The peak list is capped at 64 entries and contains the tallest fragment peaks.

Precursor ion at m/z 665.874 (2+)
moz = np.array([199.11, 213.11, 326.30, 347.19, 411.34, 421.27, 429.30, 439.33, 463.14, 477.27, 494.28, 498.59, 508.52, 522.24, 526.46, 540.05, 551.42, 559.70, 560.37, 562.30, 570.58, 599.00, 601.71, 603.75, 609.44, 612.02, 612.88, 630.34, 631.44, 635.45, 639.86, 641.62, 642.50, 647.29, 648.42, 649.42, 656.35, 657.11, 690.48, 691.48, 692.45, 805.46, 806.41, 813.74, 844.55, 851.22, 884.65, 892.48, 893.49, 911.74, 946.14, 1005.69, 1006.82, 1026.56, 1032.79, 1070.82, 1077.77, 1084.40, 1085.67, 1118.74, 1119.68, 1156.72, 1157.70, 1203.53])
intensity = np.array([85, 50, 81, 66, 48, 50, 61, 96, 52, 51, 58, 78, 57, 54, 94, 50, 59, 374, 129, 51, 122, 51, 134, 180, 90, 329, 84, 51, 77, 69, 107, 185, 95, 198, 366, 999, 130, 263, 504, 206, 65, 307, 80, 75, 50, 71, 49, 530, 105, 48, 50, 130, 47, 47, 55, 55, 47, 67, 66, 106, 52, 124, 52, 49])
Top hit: LVLLSDPVTM(ox)AR, secure
PTMs: oxidation on M10 | Formula: C58H103N15O18S | Explained intensity: 48% | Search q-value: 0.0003
Assigned peaks:
  494.28 y4
  690.48 y6
  805.46 y7
  892.48 y8
  1005.69 y9
  1118.74 y10
  559.70 y10^2
  609.44 y11^2
  213.11 b2
  326.30 b3
  439.33 b4
  526.46 b5
  641.62 b6
  1085.67 b10
  1156.72 b11
  477.27 y4-17
  508.52 b5-18
  411.34 a4
  498.59 a5
  657.11 p-18^2
  642.50 b6 M+1
  691.48 y6 M+1
  806.41 y7 M+1
  893.49 y8 M+1
  1006.82 y9 M+1
  1119.68 y10 M+1
  1157.70 b11 M+1

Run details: Digestion enzyme: trypsin. Peptides were fragmented with CID. Fragment m/z values are accurate only to about 0.5.